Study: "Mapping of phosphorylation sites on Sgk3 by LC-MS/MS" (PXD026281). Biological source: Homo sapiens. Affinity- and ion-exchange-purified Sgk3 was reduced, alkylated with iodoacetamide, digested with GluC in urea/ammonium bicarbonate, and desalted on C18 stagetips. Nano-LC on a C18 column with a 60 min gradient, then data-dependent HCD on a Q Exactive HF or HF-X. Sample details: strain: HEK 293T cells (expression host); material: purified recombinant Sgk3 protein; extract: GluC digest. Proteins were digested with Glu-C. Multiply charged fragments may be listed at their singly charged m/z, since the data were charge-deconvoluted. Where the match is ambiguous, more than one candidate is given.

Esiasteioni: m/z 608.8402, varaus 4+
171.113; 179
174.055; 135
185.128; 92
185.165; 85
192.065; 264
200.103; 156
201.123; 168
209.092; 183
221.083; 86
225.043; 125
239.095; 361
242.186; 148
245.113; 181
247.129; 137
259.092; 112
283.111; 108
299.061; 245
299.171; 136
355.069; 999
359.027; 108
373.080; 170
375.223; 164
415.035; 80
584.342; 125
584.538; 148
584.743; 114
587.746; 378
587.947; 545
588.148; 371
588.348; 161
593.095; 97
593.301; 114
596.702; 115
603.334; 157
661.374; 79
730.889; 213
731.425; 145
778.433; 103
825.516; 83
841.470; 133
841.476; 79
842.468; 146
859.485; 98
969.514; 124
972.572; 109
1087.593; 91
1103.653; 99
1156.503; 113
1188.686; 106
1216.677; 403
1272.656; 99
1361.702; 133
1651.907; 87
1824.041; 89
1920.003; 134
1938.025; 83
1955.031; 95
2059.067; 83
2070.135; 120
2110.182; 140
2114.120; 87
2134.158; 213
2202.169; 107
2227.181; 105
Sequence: VAQLKKSADTLW[+3.9949]DIQKDLKDL, 0.80
Neutral mass: 2431.332 Da
Marked peaks: 247.13 = y2, 375.22 = y3, 603.33 = y5, 731.43 = y6, 859.49 = y7, 972.57 = y8, 1087.59 = y9, 2134.16 = y18, 778.43 = y20+++, 171.11 = b2, 299.17 = b3, 730.89 = b13++, 841.48 = y7-H2O, 842.47 = y7-NH3, 1216.68 = p++